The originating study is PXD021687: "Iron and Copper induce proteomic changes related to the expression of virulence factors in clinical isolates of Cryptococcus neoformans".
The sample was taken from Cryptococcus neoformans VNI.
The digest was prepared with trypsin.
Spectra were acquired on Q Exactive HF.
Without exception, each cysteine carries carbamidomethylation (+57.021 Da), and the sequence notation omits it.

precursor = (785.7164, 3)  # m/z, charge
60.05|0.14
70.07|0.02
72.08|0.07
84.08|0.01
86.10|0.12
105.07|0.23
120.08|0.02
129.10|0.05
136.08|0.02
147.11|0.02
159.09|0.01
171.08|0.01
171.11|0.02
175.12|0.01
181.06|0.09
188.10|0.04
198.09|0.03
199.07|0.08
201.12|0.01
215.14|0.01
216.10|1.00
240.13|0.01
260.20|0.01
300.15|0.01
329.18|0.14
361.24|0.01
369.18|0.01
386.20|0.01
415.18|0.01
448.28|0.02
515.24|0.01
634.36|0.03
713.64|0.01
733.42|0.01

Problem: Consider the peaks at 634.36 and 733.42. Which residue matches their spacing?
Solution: The spacing comes out at 99.06. That corresponds to valine (V), residue mass 99.07.

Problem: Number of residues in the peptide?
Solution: 21 residues long.

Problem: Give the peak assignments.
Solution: [(147.11, "y1"), (260.20, "y2"), (361.24, "y3"), (448.28, "y4"), (634.36, "y5"), (733.42, "y6"), (216.10, "b2"), (329.18, "b3"), (386.20, "b4"), (515.24, "b5"), (129.10, "y1-H2O"), (198.09, "b2-H2O"), (199.07, "b2-NH3"), (369.18, "b4-NH3"), (60.05, "a1"), (188.10, "a2"), (171.11, "int(IG)"), (215.14, "int(TL)"), (300.15, "int(IGE)"), (415.18, "int(IGED)"), (72.08, "immonium V"), (84.08, "immonium K-NH3"), (86.10, "immonium L/I"), (136.08, "immonium Y"), (159.09, "immonium W")]

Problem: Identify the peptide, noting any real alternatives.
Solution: SQIGEDASDEKVAEYVWSTLK (secure, 99%)

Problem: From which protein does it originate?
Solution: Citrate synthase (CNAG_00061, J9VHV5), residues 317 to 337.

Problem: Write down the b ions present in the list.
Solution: b2, b3, b4 and b5.

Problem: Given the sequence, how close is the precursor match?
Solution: Taking 785.7165 as the calculated m/z, the error equals -0.2 ppm.